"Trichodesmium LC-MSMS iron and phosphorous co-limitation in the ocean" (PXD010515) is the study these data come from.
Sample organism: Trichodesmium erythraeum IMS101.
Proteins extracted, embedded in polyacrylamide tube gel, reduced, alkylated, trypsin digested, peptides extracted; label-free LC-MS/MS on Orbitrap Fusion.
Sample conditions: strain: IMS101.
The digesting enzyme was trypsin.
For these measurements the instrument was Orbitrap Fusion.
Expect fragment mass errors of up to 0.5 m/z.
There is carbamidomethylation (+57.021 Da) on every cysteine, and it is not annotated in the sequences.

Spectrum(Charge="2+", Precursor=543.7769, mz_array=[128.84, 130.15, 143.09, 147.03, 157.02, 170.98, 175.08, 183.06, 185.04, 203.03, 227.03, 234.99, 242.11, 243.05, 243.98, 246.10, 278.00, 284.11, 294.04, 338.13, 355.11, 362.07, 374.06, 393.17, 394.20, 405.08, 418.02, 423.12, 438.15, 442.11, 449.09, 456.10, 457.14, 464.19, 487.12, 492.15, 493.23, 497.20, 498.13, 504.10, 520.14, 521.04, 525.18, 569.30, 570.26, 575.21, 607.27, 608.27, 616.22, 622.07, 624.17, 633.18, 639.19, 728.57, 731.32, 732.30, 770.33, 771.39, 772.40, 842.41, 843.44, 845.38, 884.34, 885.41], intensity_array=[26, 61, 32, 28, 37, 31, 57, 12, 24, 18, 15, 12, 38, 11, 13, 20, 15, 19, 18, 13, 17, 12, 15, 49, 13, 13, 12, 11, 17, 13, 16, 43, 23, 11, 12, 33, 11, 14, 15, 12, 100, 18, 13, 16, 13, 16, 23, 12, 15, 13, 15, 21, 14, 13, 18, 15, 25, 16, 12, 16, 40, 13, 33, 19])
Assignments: 147.03 = y1; 175.08 = a2; 185.04 = b2-H2O; 203.03 = b2; 246.10 = y2; 393.17 = y3; 394.20 = y3 isotope; 492.15 = y4; 607.27 = y5; 608.27 = y5 isotope; 770.33 = y6; 771.39 = y6 isotope; 884.34 = y7; 885.41 = y7 isotope
Top candidate: TTNYDVFVK [high, 99%]
Modified residues: none | Precursor error: -0.1 ppm | Backbone bonds with an ion: 7 of 8 | Source protein: DUF3352 domain-containing protein (Tery_0595, Q118N5) | Position in protein: 542-550 | Species: Trichodesmium erythraeum | Measured neutral mass: 1085.539 Da